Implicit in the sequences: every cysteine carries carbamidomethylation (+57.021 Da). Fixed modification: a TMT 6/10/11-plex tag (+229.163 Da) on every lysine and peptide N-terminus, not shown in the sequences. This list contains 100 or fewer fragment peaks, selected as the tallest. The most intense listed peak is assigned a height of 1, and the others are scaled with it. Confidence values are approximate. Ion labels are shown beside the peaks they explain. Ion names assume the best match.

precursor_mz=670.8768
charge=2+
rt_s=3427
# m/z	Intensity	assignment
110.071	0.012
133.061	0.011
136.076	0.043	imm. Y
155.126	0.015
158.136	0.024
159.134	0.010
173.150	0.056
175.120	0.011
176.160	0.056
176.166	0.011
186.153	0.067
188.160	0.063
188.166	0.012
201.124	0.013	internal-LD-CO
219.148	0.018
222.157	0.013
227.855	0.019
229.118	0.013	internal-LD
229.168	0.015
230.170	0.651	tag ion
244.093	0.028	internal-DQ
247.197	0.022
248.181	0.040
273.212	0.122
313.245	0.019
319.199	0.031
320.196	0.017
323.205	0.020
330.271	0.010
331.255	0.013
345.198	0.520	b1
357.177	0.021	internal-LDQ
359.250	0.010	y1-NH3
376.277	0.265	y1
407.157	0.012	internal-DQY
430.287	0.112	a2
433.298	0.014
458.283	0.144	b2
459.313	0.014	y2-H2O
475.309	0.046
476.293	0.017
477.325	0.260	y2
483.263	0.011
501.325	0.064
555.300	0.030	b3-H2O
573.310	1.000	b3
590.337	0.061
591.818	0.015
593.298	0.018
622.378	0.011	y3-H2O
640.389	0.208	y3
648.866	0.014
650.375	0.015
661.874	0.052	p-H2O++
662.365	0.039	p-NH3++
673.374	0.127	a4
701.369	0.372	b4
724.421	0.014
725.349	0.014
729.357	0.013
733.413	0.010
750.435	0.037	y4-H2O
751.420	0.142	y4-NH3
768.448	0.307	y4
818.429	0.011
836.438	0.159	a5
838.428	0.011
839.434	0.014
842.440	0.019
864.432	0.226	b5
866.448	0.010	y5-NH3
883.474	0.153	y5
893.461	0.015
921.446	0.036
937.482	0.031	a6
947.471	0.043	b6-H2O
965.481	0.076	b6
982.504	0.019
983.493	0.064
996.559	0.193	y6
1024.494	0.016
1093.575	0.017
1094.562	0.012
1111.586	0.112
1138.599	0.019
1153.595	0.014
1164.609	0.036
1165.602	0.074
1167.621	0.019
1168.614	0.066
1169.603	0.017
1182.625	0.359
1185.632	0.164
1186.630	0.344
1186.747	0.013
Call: DLDQYTK
Confidence: 0.99
Elemental formula: C54[13C]8H99N11[15N]2O19 | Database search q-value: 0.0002 | Protein's organism: Drosophila melanogaster | Order taken from the database: none

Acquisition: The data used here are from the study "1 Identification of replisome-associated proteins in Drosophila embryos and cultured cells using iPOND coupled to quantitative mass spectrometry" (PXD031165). The origin of the sample is Drosophila melanogaster. Proteolytic enzyme: trypsin. Fragmentation: HCD.